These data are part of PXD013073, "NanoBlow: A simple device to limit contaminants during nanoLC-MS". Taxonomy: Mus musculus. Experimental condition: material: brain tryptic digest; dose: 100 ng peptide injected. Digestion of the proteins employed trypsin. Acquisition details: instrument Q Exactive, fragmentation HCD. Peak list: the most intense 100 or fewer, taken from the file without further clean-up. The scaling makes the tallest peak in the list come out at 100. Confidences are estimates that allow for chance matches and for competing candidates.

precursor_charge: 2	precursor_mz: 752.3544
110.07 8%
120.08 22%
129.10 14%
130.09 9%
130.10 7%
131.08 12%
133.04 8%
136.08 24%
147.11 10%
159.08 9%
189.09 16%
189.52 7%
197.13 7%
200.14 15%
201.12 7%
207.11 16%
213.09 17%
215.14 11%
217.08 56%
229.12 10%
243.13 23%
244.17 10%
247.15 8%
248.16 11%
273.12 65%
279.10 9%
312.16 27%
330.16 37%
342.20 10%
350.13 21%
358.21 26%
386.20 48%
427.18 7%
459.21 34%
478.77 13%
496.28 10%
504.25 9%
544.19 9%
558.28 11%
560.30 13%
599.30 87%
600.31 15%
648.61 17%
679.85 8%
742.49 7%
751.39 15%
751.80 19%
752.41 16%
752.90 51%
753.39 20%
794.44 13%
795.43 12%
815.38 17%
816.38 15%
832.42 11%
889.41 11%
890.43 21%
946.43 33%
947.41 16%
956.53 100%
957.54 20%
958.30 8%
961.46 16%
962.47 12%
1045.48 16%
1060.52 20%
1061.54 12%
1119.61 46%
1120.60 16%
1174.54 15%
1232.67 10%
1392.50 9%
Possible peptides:
#1 SEIEVMSEPPEEK - very high
PTMs: none
Chemical formula: C63H102N14O26S
Calculated monoisotopic mass: 1502.6810 Da
Mass error: +8.8 ppm
Intensity explained: 30%
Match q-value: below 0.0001
Observed mass: 1502.694 Da
Order taken from the database: S1-E2, S7-E8, P9-E12
Assigned peaks: 129.10 is y(1)-H2O | 130.09 is y(1)-NH3 | 147.11 is y(1) | 189.09 is a(2) | 217.08 is b(2) | 312.16 is b(3)-H2O | 330.16 is b(3) | 342.20 is IEV internal | 459.21 is b(4) | 558.28 is b(5) | 599.30 is y(5) | 600.31 is y(5) 13C | 815.38 is y(7) | 816.38 is y(7) 13C | 946.43 is y(8) | 1045.48 is y(9) | 1174.54 is y(10)